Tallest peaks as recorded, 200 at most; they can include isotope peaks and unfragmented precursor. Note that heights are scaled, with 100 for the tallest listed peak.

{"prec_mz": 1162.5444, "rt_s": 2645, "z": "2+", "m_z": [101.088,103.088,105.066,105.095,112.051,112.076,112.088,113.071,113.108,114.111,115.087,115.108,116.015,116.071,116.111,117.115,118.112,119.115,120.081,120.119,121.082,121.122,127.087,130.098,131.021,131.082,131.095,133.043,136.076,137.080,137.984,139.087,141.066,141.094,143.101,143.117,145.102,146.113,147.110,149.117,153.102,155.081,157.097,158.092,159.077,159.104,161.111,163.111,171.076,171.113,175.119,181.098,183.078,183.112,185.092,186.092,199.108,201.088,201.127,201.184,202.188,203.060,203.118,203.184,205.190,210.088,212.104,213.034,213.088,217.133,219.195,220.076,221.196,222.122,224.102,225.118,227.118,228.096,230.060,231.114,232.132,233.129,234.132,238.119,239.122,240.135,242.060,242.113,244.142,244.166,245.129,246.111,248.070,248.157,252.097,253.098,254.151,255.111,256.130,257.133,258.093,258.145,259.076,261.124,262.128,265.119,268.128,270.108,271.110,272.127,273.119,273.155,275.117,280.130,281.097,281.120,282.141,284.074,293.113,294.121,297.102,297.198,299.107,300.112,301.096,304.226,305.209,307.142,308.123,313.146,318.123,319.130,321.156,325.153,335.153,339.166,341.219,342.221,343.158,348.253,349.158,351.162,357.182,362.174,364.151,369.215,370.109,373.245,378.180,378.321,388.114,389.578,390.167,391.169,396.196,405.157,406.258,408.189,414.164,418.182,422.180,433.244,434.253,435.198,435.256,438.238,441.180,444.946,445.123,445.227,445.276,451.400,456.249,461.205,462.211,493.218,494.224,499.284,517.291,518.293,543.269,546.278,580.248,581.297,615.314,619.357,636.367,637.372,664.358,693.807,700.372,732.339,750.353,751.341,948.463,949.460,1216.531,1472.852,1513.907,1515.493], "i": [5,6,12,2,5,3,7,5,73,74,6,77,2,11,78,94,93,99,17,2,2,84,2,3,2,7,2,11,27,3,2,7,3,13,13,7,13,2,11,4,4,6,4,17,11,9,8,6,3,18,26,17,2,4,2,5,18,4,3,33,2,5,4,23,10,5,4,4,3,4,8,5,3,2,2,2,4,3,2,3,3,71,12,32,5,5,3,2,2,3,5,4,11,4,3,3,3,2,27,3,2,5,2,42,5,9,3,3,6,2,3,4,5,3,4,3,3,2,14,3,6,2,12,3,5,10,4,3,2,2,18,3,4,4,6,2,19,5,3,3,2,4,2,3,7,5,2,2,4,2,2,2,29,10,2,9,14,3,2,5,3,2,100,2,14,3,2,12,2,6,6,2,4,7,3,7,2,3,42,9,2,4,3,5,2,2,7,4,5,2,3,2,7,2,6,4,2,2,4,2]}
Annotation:
112.088 → R-NH3 immonium
113.108 → tag reporter
114.111 → tag reporter
115.108 → tag reporter
116.111 → tag reporter
117.115 → tag reporter
118.112 → tag reporter
119.115 → tag reporter
120.119 → tag reporter
121.122 → tag reporter
133.043 → C(cam) immonium
136.076 → Y immonium
137.080 → Y immonium M+1
158.092 → y1-NH3+
175.119 → y1+
228.096 → internal SAS-H2O
238.119 → internal PTG-H2O
239.122 → internal PTG-H2O M+1
240.135 → internal GIS-H2O
246.111 → internal SAS
256.130 → internal PTG
257.133 → internal PTG M+1
258.145 → internal GIS
305.209 → tag ion
318.123 → y2-NH3+
319.130 → y2-NH3+ M+1
335.153 → y2+
357.182 → internal ASTP
364.151 → internal YEA
369.215 → internal PTGI
390.167 → internal PYE
391.169 → internal PYE M+1
405.157 → y3-NH3+
406.258 → a1+
408.189 → internal FPY
422.180 → y3+
434.253 → b1+
435.256 → b1+ M+1
456.249 → internal PTGIS
461.205 → internal PYEA
462.211 → internal PYEA M+1
493.218 → y4+
494.224 → y4+ M+1
517.291 → b2-CH4SO+
518.293 → b2-CH4SO+ M+1
580.248 → y5+
581.297 → b2+
664.358 → b3-CH4SO+
700.372 → a3+
732.339 → y7-H2O+
750.353 → y7+
948.463 → y9+
949.460 → y9+ M+1
Best match: (+304.21)-EM(+15.99)FPYEASTPTGISASC(+57.02)R
Reliability: 90%
Other candidates: none found
Formula: C92[13C]7H154N25[15N]O34S2; Calculated monoisotopic mass: 2323.0767 Da; Precursor mass error: -1.1 ppm; Cleavages seen: 9 of 17; From protein: Lamina-associated polypeptide 2, isoform beta (Tmpo, Q62733); Location: 346-363; Neutral mass: 2323.074 Da

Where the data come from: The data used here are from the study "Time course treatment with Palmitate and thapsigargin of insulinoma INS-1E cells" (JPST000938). Source species: Rattus rattus. Conditions of this sample: material: INS-1E insulinoma cells; strain: INS-1E. Digestion of the proteins employed trypsin. Fragment spectra were generated by HCD and measured on LTQ Orbitrap Velos.